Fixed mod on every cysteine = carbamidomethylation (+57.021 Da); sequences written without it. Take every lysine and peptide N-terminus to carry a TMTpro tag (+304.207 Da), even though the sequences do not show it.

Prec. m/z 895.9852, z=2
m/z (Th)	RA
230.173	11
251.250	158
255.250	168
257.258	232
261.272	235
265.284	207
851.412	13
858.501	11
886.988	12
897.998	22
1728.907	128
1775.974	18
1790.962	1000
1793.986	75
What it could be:
#1 SQSDELSTTSK [tentative]
Observed mass: 1789.956 Da
Fragment ions: 1790.962: precursor, 851.412: b5, 886.988: precursor-H2O(2+)

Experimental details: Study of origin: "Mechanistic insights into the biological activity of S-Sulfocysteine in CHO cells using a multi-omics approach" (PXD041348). Sample source (organism): Cricetulus griseus. The sample was digested using trypsin. The data come from timsTOF Pro.